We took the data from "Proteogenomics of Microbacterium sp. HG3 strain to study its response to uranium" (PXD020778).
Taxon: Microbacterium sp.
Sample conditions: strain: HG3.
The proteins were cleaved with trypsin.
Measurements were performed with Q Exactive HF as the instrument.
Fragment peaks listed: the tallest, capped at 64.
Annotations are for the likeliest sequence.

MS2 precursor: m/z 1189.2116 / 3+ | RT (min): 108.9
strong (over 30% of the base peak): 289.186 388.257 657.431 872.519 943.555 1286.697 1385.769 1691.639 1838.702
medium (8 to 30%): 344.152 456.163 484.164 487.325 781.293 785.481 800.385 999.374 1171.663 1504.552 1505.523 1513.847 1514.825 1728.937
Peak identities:
- 289.186: y3 +AAK
- 388.257: y4 +V
- 487.325: y5 +V
- 657.431: y7 +GL
- 785.481: y8 +Q
- 872.519: y9 +S
- 943.555: y10 +A
- 1171.663: y12 +DL
- 1286.697: y13 +D
- 1385.769: y14 +V
- 1513.847: y15 +Q
- 1728.937: y17 +NT
- 484.164: b4
- 781.293: b7 +PAE
- 999.374: b9 +AM[Oxidation]
- 1504.552: b13
Leading candidate: GC[Carbamidomethyl]EHPAEAM[Oxidation]EFNDWFNTQVDDLASQGLVVAAK (prob. 0.90)
Chemical formula: C154H229N41O53S2
Precursor error: +5.7 ppm
Backbone bonds with an ion: 16 of 31
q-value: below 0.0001
Neutral mass: 3564.613 Da